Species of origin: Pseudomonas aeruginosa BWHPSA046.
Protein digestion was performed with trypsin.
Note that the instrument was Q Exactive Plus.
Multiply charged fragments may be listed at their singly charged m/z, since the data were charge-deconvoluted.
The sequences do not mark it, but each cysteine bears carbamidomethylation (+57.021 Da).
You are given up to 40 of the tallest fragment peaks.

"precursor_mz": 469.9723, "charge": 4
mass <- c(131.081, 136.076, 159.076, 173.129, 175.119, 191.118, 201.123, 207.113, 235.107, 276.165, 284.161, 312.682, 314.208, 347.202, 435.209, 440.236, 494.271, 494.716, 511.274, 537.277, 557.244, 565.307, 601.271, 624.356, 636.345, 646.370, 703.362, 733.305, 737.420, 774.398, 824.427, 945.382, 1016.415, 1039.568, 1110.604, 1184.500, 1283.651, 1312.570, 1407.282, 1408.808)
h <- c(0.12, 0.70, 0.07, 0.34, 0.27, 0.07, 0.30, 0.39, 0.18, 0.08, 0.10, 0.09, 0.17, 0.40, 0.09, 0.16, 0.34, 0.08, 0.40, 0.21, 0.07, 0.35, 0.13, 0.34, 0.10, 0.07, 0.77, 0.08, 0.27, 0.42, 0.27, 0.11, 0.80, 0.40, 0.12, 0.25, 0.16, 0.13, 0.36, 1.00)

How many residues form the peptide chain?
It contains 17 residues.

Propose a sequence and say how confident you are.
SQHDQHPDAPAQAFATR
Match confidence: 0.99
Not ruled out: none in contention

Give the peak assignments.
1016.415: b9
347.202: y3
565.307: y5
494.271: y4
175.119: y1
1184.500: b11
1312.570: b12
945.382: b8
733.305: b6
276.165: y2
557.244: b10^2+

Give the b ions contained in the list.
b6, b8, b9, b10, b11 and b12.